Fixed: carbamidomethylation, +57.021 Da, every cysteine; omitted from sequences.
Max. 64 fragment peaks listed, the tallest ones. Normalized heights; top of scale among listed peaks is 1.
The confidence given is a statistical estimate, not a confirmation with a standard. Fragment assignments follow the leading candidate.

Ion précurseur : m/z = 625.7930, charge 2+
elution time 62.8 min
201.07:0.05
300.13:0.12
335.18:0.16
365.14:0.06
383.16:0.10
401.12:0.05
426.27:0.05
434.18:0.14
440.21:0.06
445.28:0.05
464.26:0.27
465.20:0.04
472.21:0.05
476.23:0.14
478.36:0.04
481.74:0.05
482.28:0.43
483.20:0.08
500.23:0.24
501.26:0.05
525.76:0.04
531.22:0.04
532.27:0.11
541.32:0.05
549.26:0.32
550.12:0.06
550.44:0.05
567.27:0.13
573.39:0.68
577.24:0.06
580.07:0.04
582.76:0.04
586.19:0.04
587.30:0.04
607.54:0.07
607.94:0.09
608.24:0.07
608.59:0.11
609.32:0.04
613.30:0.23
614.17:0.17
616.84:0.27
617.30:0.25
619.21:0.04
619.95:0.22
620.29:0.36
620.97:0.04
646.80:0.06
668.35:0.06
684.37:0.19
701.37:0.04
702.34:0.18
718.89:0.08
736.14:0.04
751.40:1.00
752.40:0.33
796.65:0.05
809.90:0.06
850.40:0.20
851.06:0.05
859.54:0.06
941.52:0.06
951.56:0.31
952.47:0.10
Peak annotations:
y2 335.18
y3 434.18
y4 549.26
y5 620.29
y6 751.40
y7 850.40
y8 951.56
y8^2 476.23
y9^2 525.76
b2 201.07
b3 300.13
b4 401.12
b5 500.23
b7 702.34
y4-H2O 531.22
y4-NH3 532.27
b4-H2O 383.16
b5-H2O 482.28
b6-H2O 613.30
b7-H2O 684.37
prec-H2O^2 616.84
b5-H2O isotope 483.20
b5 isotope 501.26
y4 isotope 550.12
y6 isotope 752.40
y8 isotope 952.47
Match: EAVTVMADVCR (0.99)
PTMs: only the fixed ones | Formula: C50H87N15O18S2 | Precursor error: -6.4 ppm | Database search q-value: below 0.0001 | Organism: Prymnesium parvum | Precursor neutral mass: 1249.571 Da | Residues whose order the peaks leave open: E1-A2, C10-R11

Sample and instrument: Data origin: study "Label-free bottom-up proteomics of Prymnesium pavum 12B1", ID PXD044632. Source organism: Prymnesium parvum. Sample conditions: strain: 12B1; material: lyophilized cell pellet; extract: tryptic peptides (urea/SDS lysate). The sample was digested using trypsin. Data were collected with CID fragmentation on Orbitrap Fusion. MS2 resolution: low (0.5 m/z tolerance).